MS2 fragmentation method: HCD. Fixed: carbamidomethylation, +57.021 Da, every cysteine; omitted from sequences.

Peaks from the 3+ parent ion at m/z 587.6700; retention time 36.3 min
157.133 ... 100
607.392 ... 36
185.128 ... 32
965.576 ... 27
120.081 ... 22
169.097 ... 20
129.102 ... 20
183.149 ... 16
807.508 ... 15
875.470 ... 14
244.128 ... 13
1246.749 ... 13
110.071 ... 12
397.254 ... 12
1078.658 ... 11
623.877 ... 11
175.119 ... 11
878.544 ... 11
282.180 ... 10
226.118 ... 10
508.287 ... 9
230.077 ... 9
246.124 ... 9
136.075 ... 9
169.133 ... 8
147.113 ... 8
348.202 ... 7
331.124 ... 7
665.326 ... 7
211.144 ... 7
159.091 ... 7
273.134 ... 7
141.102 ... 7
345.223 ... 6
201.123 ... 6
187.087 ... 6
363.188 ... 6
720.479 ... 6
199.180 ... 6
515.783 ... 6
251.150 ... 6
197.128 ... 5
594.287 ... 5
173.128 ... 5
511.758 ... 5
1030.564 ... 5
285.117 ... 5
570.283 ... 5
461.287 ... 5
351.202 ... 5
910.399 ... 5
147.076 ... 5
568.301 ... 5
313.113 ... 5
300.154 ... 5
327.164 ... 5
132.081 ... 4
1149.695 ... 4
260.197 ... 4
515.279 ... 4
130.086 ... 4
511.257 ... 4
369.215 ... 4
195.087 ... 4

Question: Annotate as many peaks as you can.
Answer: 147.113 y1, 260.197 y2, 397.254 y3, 607.392 y5, 720.479 y6, 807.508 y7, 878.544 y8, 965.576 y9, 1078.658 y10, 1149.695 y11, 1246.749 y12, 623.877 y12^2+, 185.128 b2, 300.154 b3, 129.102 y1-H2O, 130.086 y1-NH3, 594.287 b7-H2O, 665.326 b8-H2O, 157.133 a2, 141.102 internal PA-CO, 169.097 internal PA, 173.128 internal LS-CO, 183.149 internal LP-CO, 201.123 internal LS, 211.144 internal LP, 230.077 internal DGG, 251.150 internal IH, 282.180 internal PAL, 327.164 internal GTPA, 331.124 internal DGGT, 348.202 internal PIH, 369.215 internal PALS, 461.287 internal LPIH, 110.071 imm H

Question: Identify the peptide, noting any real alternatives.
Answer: ALDGGTPALSASLPIHIK, near certain

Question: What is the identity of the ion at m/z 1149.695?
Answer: It is y11 at m/z 1149.695: the last 11 residues (ALSASLPIHIK), charge 1+.

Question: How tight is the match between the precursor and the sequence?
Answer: We calculate m/z 587.6684, so the error is +2.8 ppm.

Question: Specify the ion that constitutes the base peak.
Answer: For m/z 157.133, the assignment is a2: the first 2 residues (AL), charge 1+, minus CO.

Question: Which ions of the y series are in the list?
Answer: y1, y2, y3, y5, y6, y7, y8, y9, y10, y11 and y12.